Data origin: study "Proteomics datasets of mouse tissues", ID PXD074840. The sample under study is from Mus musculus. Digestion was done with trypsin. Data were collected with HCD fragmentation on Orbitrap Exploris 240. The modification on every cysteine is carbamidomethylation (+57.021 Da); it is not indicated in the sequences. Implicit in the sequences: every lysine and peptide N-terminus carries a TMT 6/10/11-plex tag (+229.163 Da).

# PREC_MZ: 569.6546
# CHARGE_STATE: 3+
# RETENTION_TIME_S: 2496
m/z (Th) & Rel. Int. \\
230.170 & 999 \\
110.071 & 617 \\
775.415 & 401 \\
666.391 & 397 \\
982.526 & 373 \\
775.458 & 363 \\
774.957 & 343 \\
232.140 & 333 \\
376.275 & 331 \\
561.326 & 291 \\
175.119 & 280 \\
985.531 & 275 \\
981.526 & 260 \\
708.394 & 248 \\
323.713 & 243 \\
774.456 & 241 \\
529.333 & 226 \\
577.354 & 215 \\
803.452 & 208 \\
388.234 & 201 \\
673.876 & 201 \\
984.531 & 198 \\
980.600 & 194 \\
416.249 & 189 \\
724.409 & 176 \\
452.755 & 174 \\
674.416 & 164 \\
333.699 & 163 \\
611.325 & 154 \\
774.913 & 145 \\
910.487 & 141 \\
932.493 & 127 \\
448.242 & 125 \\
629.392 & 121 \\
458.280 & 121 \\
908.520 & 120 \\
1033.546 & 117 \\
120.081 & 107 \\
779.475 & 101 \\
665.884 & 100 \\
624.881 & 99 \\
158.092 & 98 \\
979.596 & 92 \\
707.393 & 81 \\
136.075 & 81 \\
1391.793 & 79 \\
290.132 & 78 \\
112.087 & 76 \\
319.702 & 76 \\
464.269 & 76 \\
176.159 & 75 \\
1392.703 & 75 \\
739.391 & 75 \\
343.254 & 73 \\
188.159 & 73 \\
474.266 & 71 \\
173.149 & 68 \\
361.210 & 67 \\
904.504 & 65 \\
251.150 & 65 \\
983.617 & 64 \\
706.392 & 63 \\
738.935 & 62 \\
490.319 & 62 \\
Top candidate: MSLIEEEGGKR (0.99)
PTMs: only the fixed ones; Formula: C67[13C]8H129N17[15N]2O23S; Matched intensity: 34%; Protein match: Glycogen phosphorylase, liver form (Pygl, Q9ET01); Neutral mass: 1705.942 Da
Peak annotations: y1 175.119, y4^2 323.713, y5 775.458, y5^2 388.234, y6 904.504, y6^2 452.755, y7 1033.546, y10^2 673.876, b1 361.210, b2 448.242, b3 561.326, b4 674.416, b5 803.452, b6 932.493, y1-NH3 158.092, y4-NH3 629.392, immonium R-NH3 112.087, intact tag 230.170